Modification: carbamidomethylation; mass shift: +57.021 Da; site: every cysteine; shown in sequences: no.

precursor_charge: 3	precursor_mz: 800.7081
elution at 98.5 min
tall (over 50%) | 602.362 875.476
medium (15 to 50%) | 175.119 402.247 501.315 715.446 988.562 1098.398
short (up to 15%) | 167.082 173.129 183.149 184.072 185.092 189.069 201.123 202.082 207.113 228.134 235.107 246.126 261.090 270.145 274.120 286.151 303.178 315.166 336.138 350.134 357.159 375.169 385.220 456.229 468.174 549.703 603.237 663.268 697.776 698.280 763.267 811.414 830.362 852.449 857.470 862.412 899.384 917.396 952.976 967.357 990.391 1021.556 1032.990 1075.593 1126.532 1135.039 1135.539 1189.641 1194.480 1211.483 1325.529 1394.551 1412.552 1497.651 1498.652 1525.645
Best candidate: MGFCSDREDINSLCLTVVQR - 99%
PTMs: only the fixed ones
Chemical formula: C98H162N30O34S3
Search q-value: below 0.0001
Protein's organism: Dicentrarchus labrax
Observed mass: 2399.102 Da
Annotated peaks:
875.476	y7
602.362	y5
715.446	y6
1098.398	b9
501.315	y4
988.562	y8
402.247	y3
175.119	y1
1075.593	y9
549.703	b9²⁺
1211.483	b10
246.126	int LC-CO
274.120	int LC
1189.641	y10
1525.645	b13
1325.529	b11
173.129	int SL-CO
1394.551	b12-H2O
1412.552	b12
336.138	b3
1032.990	y17²⁺
1135.539	y19²⁺ M+1
303.178	y2
202.082	int NS
189.069	b2
357.159	int CLT-H2O
286.151	y2-NH3
663.268	b11²⁺
201.123	int SL
385.220	y3-NH3
1135.039	y19²⁺
698.280	b12-H2O²⁺ M+1
952.976	y16²⁺
184.072	int NS-H2O
1498.652	a13 M+1
315.166	int INS
697.776	b12-H2O²⁺
857.470	y7-H2O
228.134	int IN
1497.651	a13
375.169	int CLT
1126.532	y19-NH3²⁺

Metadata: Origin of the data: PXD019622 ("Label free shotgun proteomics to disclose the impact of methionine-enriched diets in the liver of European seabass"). The origin of the sample is Dicentrarchus labrax. Conditions of this sample: material: liver; time: 85 days of feeding. The protein sample was treated with trypsin for digestion. Run on Q Exactive.